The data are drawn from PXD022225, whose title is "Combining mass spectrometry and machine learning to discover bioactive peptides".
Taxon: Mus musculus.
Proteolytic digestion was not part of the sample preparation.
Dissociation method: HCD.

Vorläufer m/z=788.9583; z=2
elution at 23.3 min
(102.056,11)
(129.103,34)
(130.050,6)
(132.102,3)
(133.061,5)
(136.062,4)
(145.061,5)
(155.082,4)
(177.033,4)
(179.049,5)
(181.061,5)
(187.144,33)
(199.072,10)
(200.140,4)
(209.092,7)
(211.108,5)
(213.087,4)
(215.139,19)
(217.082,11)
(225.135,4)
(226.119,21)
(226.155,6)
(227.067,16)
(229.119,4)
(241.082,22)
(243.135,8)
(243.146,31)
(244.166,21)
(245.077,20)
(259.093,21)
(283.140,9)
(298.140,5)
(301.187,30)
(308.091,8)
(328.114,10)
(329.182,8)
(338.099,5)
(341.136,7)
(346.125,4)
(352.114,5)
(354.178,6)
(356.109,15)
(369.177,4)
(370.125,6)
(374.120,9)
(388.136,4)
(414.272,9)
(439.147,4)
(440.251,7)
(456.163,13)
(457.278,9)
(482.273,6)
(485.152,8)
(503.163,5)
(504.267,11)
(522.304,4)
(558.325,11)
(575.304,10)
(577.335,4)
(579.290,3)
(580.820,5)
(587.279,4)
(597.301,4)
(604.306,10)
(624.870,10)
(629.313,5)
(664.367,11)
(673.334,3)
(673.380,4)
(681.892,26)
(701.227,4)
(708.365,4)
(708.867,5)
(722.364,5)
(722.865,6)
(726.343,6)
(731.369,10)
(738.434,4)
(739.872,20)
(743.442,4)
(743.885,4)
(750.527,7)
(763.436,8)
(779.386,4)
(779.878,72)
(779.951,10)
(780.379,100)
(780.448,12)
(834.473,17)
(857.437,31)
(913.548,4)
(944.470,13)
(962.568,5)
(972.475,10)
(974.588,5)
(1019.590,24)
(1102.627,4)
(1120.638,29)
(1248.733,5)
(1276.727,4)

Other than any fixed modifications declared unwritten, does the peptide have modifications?
No modification to report.

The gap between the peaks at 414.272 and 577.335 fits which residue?
Delta = 163.063; match: tyrosine (Y) (residue mass 163.063).

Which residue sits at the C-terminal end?
Lysine, written K.

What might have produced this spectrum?
TLNKTGKAVSYLGPK
Chance of being right: 99%

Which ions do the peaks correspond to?
244.17: y2+; 301.19: y3+; 414.27: y4+; 577.34: y5+; 664.37: y6+; 763.44: y7+; 834.47: y8+; 962.57: y9+; 1019.59: y10+; 1120.64: y11+; 1248.73: y12+; 624.87: y12++; 681.89: y13++; 738.43: y14++; 215.14: b2+; 329.18: b3+; 457.28: b4+; 558.33: b5+; 743.44: b7+; 913.55: b9+; 1276.73: b12+; 129.10: y1-H2O+; 226.16: y2-H2O+; 1102.63: y11-H2O+; 673.38: y13-NH3++; 440.25: b4-NH3+; 187.14: a2+; 779.95: precursor-H2O++; 780.45: precursor-NH3++

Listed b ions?
b2, b3, b4, b5, b7, b9 and b12.

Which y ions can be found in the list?
y2, y3, y4, y5, y6, y7, y8, y9, y10, y11, y12, y13 and y14.